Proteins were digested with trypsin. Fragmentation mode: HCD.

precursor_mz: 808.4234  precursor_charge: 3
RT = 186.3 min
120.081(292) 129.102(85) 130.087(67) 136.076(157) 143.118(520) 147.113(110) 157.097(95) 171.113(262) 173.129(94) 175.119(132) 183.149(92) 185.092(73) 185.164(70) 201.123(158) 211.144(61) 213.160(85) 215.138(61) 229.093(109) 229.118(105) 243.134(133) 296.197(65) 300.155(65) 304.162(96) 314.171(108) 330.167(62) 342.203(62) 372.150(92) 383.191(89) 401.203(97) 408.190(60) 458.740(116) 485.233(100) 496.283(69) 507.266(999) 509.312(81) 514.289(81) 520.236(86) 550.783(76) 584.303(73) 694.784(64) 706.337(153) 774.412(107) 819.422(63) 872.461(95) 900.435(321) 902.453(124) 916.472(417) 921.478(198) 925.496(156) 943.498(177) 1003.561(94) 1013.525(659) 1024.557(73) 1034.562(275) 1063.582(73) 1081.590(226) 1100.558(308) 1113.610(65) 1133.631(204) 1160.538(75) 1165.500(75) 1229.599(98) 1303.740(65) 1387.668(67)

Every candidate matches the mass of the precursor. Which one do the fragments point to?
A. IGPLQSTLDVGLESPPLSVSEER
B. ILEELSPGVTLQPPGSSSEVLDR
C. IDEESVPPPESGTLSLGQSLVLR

Answer: A (IGPLQSTLDVGLESPPLSVSEER). Counting the matched b and y ions gives 16 for A, 1 for B and 2 for C.

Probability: 0.90
Peak identities:
ion	m/z
VG-CO internal	129.102
a2	143.118
VG internal	157.097
b2	171.113
LS-CO internal	173.129
y1	175.119
PL-CO internal	183.149
SP internal	185.092
LS internal	201.123
PL internal	211.144
TL internal	215.138
LD internal	229.118
LE internal	243.134
GLE internal	300.155
y2	304.162
TLD internal	330.167
y8(2+)	458.740
y9(2+)	507.266
b5	509.312
y4	520.236
y10(2+)	550.783
y6	706.337
y7	819.422
y8	916.472
b9	925.496
y9	1013.525
b11-H2O	1063.582
b11	1081.590
y10	1100.558
y11	1229.599